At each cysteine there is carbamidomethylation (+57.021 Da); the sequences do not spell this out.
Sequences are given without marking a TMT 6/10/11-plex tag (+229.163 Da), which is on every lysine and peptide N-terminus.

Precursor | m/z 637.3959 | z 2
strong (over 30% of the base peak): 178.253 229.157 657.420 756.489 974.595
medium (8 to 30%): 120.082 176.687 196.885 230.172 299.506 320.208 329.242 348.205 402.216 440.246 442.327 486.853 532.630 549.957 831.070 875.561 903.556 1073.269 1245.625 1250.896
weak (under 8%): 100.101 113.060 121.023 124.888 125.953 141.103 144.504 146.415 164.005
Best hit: VLSQVFAAPL
Probability correct: 0.99
PTMs: only the fixed ones
Chemical formula: C58[13C]4H101N12[15N]O15
Theoretical neutral mass: 1272.7645 Da
Error: +10.0 ppm
Explained intensity: 50%
Backbone bonds with an ion: 7 of 9
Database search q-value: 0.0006
Taxon: Desulfitobacterium hafniense
Measured neutral mass: 1272.777 Da
Specificity: one end was not made by the enzyme
Identified fragments: 229.157 (y2); 657.420 (b4); 756.489 (b5); 974.595 (b7); 120.082 (immonium F); 903.556 (b6); 442.327 (b2); 230.172 (whole tag); 329.242 (b1); 875.561 (a6)

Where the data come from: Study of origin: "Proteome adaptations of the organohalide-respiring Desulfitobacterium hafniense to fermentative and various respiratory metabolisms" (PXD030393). Taxonomy: Desulfitobacterium hafniense DCB-2. Sample conditions: strain: DCB-2; material: cells; extract: OFF-Gel peptide fraction; fraction: 05. Digested with trypsin. Precursors were fragmented using HCD; instrument: Orbitrap Fusion Lumos.